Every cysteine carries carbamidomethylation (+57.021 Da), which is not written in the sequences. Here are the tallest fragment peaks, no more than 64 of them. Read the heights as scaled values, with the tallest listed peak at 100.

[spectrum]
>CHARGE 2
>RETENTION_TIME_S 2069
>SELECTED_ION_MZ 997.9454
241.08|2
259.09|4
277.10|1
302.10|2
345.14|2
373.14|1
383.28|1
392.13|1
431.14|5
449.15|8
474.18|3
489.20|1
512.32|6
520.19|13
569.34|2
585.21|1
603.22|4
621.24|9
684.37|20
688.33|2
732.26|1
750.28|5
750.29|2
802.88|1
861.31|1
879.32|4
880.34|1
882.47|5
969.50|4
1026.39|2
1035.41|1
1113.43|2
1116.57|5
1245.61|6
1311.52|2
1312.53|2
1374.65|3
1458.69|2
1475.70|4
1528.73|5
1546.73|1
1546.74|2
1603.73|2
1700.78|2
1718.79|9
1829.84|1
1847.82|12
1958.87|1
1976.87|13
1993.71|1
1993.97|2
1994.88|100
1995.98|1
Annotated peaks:
| m/z | ion |
|---|---|
| 277.10 | y2 |
| 392.13 | y3 |
| 449.15 | y4 |
| 520.19 | y5 |
| 621.24 | y6 |
| 750.28 | y7 |
| 879.32 | y8 |
| 1026.39 | y9 |
| 1113.43 | y10 |
| 1311.52 | y12 |
| 383.28 | b3 |
| 512.32 | b4 |
| 569.34 | b5 |
| 684.37 | b6 |
| 882.47 | b8 |
| 969.50 | b9 |
| 1116.57 | b10 |
| 1245.61 | b11 |
| 1374.65 | b12 |
| 1475.70 | b13 |
| 1546.74 | b14 |
| 1718.79 | b16 |
| 1847.82 | b17 |
| 259.09 | y2-H2O |
| 431.14 | y4-H2O |
| 603.22 | y6-H2O |
| 732.26 | y7-H2O |
| 861.31 | y8-H2O |
| 1458.69 | b13-NH3 |
| 1528.73 | b14-H2O |
| 1700.78 | b16-H2O |
| 1994.88 | precursor |
| 302.10 | int. EGD |
| 373.14 | int. AGDE |
| 1312.53 | y12 isotope |
Proposed peptides:
1. LRLEGDPTSFEETAGDEE - almost certain, 99%
Molecular formula: C83H127N21O36
Error: +0.5 ppm
Explained intensity: 87%
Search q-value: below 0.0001
Protein: DUF3253 domain-containing protein (CCNA_03897, A0A0H3ICZ1)
Position in protein: 78-95
Protein's organism: Caulobacter vibrioides
Precursor neutral mass: 1993.876 Da

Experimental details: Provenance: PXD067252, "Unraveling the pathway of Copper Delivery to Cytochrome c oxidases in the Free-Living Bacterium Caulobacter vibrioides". Species: Caulobacter vibrioides NA1000. Experimental condition: strain: NA1000; material: whole cells. The peptides come from proteins digested with trypsin. For these measurements the instrument was timsTOF Pro.